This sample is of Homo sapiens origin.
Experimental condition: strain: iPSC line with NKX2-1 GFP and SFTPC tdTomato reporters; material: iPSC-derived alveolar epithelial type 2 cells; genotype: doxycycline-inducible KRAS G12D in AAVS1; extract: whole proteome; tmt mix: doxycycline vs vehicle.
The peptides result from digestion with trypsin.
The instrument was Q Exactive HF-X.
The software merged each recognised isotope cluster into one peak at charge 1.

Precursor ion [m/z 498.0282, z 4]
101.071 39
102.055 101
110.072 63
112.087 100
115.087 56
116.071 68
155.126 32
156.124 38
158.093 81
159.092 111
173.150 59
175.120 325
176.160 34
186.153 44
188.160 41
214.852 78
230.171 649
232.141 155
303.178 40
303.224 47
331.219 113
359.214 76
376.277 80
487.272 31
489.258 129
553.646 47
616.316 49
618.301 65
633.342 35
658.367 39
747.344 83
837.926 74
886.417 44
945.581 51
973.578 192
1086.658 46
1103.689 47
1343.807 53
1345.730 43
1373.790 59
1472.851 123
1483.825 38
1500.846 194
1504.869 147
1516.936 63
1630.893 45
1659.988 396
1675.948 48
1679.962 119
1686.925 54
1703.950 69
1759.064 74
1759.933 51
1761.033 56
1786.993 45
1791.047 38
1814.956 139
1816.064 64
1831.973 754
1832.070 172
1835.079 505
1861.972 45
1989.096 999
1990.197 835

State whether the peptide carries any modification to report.
Yes, the following: a TMT 6/10/11-plex tag on the N-terminus and a TMT 6/10/11-plex tag on K4.

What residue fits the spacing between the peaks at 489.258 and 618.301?
The peaks are 129.043 apart, matching glutamate (E) with residue mass 129.043.

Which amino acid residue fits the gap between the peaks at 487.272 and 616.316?
The gap equals 129.044 and corresponds to glutamate (E), which has a residue mass of 129.043.

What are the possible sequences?
[TMT6plex]-EQEK[TMT6plex]LREEWQR (secure, 99%)

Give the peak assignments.
101.071 imm. Q, 102.055 imm. E, 112.087 imm. R-17, 158.093 y1-17, 159.092 imm. W, 175.120 y1, 230.171 whole tag, 303.178 y2, 331.219 a1, 359.214 b1, 487.272 b2, 489.258 y3, 616.316 b3, 618.301 y4, 747.344 y5, 886.417 y6-17, 945.581 a4, 973.578 b4, 1086.658 b5, 1373.790 y8, 1472.851 a8, 1483.825 b8-17, 1500.846 b8, 1630.893 y10, 1686.925 b9, 1989.096 precursor

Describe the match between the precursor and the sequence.
The computed m/z is 498.0284; the error is therefore -0.4 ppm.

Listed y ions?
y1, y2, y3, y4, y5, y8 and y10.